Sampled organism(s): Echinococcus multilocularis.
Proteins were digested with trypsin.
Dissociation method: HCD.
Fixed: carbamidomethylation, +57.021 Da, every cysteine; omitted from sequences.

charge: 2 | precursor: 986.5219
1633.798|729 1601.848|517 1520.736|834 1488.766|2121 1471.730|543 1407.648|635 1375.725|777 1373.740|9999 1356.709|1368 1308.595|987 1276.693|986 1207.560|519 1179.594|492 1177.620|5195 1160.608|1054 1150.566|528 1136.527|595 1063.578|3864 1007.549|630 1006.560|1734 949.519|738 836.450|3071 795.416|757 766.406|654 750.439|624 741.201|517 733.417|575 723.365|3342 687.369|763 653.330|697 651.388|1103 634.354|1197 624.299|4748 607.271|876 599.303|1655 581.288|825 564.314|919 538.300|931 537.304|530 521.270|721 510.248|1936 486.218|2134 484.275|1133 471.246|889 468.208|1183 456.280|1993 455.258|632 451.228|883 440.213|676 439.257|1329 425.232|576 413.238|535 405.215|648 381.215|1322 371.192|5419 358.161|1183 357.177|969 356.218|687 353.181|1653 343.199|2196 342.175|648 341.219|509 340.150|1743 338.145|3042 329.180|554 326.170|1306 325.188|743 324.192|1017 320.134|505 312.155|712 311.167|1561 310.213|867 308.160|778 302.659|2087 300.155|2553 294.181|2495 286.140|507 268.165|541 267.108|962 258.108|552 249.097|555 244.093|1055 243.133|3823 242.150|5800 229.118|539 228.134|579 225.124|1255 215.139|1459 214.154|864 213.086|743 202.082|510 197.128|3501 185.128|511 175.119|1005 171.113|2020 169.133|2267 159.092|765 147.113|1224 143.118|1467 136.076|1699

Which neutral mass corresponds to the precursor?
That works out to 1971.029 Da: (m/z − 1.00728) × 2.

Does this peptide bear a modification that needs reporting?
No, none.

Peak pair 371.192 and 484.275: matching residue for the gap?
It works out to 113.083, which fits leucine or isoleucine (L/I) (residue mass 113.084).

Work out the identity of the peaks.
y13 1373.740; b3 242.150; b4 371.192; y11 1177.620; y5 624.299; y10 1063.578; internal-LE 243.133; internal-PV 197.128; y6 723.365; y7 836.450; internal-GLE 300.155; y2 294.181; internal-PV-CO 169.133; a4 343.199; y14 1488.766; internal-GL 171.113; a5 456.280; internal-ELD-H2O 340.150; y9 1006.560; b6 599.303; b4-H2O 353.181; internal-GL-CO 143.118; internal-LE-CO 215.139; y13-NH3 1356.709; internal-LDP 326.170; internal-LE-H2O 225.124; y1 147.113; internal-ELD 358.161; b5 484.275; y12 1276.693; internal-PVNGGL 538.300; internal-LELD 471.246; y5-NH3 607.271; a3 214.154; b6-H2O 581.288; y13++ 687.369; b8 795.416; internal-DP 213.086; internal-DPV 312.155; internal-LEL 356.218; internal-NGGL 342.175; y3-H2O 405.215; internal-GGL 228.134; y14-NH3 1471.730; internal-LD 229.118; internal-GLEL 413.238; y15 1601.848; internal-NS 202.082; internal-GGLL 341.219

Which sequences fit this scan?
AGLELDPVNGGLLVNSEFK
Reliability: 0.99
Lower-ranked matches: none